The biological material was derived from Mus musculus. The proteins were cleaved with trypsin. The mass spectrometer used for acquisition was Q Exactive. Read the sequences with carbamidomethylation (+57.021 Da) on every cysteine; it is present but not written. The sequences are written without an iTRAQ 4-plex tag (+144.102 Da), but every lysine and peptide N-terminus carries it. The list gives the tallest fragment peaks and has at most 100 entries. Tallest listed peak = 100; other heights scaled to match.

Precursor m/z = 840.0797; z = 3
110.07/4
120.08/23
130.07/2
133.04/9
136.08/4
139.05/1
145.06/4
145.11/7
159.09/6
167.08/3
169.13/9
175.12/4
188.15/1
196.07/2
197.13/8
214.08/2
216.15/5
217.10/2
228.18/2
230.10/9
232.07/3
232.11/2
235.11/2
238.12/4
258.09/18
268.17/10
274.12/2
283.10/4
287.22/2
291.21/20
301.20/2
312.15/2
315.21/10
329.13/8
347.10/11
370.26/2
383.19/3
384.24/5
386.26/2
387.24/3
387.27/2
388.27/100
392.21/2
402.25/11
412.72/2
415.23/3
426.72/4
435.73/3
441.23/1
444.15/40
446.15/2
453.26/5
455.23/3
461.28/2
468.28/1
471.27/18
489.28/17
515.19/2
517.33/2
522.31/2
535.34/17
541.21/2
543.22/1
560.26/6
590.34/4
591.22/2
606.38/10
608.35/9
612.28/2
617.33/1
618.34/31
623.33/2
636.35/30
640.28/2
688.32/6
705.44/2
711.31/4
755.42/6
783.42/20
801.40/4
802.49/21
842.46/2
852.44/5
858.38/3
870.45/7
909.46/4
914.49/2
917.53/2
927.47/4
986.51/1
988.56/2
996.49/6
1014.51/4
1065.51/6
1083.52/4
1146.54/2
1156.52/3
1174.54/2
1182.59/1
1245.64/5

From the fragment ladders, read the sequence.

For the precursor at m/z 840.0797 in charge state 3+, the neutral mass is 2517.217 Da.

Take water plus a proton (19.018) as the start and read the y series from the C-terminus:
y1 291.21: +272.19 = K(+144.10)
y2 388.27: +97.06 = P
y3 535.34: +147.07 = F
y4 606.38: +71.04 = A
y5 705.44: +99.06 = V
y6 802.49: +97.05 = P
y7 917.53: +115.04 = D
y8 988.56: +71.03 = A
y10 1245.64: +257.08 = a gap, perhaps C(+57.02) + P
From the final y ion to the full peptide (MH+): 1272.58 = a stretch of undetermined residues

From the N-terminus, the b series, with one proton (1.007) as its origin:
b1 216.15: +215.14 = A with the terminal +144.10
b2 315.21: +99.06 = V
b3 402.25: +87.04 = S
b4 489.28: +87.03 = S
b5 636.35: +147.07 = F
b6 783.42: +147.07 = F
b7 870.45: +87.03 = S
b8 927.47: +57.02 = G
b9 1014.51: +87.04 = S
b10 1174.54: +160.03 = C(+57.02)

b 1174.54 plus y 1245.64 differs from the neutral mass plus two protons by 99.05 = V

These singly charged ions give only part of the sequence: AVSSFFSGSCV(257.08 Da)ADPVAFPK.

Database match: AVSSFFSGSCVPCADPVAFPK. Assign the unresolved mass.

257.08: PC[Carbamidomethyl], 257.083 by calculation
Whole peptide: calculated 2517.228 Da, measured 2517.217.

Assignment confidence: 99%
Peak labels: {"291.21": "y1", "388.27": "y2", "535.34": "y3", "606.38": "y4", "705.44": "y5", "802.49": "y6", "917.53": "y7", "988.56": "y8", "1245.64": "y10", "623.33": "y10 2+", "216.15": "b1", "315.21": "b2", "402.25": "b3", "489.28": "b4", "636.35": "b5", "783.42": "b6", "870.45": "b7", "927.47": "b8", "1014.51": "b9", "1174.54": "b10", "370.26": "y2-H2O", "517.33": "y3-H2O", "384.24": "b3-H2O", "471.27": "b4-H2O", "618.34": "b5-H2O", "852.44": "b7-H2O", "909.46": "b8-H2O", "996.49": "b9-H2O", "1156.52": "b10-H2O", "188.15": "a1", "287.22": "a2", "461.28": "a4", "608.35": "a5", "755.42": "a6", "842.46": "a7", "986.51": "a9", "1146.54": "a10", "145.06": "internal-SG", "169.13": "internal-VP-CO", "197.13": "internal-VP", "217.10": "internal-SF-H2O", "230.10": "internal-PC-CO", "232.07": "internal-CA", "235.11": "internal-SF", "258.09": "internal-PC", "268.17": "internal-PVA", "312.15": "internal-DPV", "329.13": "internal-PCA", "347.10": "internal-CAD", "383.19": "internal-ADPV", "415.23": "internal-PVAF", "444.15": "internal-PCAD", "541.21": "internal-PCADP", "640.28": "internal-PCADPV", "120.08": "imm. F", "133.04": "imm. C(cam)", "145.11": "cleaved tag"}